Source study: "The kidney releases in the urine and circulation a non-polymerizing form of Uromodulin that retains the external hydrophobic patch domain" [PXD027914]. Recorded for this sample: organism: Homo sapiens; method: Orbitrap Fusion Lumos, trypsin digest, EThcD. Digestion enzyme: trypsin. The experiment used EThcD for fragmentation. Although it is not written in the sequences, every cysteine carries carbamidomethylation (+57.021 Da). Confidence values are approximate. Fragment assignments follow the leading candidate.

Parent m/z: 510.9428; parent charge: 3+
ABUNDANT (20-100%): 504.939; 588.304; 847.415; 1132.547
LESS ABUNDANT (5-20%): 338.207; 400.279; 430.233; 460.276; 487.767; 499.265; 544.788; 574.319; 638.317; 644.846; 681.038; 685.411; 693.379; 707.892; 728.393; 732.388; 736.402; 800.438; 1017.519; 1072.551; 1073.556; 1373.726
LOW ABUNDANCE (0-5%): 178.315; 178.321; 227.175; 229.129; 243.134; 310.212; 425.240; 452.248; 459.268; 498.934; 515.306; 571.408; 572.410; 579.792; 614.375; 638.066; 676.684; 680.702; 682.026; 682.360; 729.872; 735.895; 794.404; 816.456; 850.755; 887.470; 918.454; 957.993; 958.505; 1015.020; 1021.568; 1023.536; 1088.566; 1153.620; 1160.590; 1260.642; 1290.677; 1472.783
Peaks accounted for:
  816.456 y_7
  452.248 y_8++
  487.767 y_9++
  1088.566 y_10
  544.788 y_10++
  588.304 y_11++
  644.846 y_12++
  430.233 y_12+++
  400.279 z_3
  515.306 z_4
  614.375 z_5
  685.411 z_6
  800.438 z_7
  887.470 z_8
  958.505 z_9
  1072.551 z_10
  693.379 z_13++
  243.134 b_2
  460.276 c_4
  574.319 c_5
  732.388 c_7
  847.415 c_8
  918.454 c_9
  1017.519 c_10
  1132.547 c_11
  1260.642 c_12
  1373.726 c_13
  579.792 y_11-NH3++
  1073.556 z_10+H
  1160.590 z_11+H
  338.207 b_3-H2O
  425.240 b_4-H2O
  459.268 c_4-H
  504.939 precursor-H2O+++
  227.175 int. LI
Peptide call: ELISNASDAVDKLR
Posterior probability: 99%
Lower-ranked matches: nothing close
Modified residues: none; Formula: C64H111N19O24; Theoretical neutral mass: 1529.8049 Da; Mass error: +1.1 ppm; Backbone bonds with an ion: 13 of 13; Order not fixed by the main ion series: none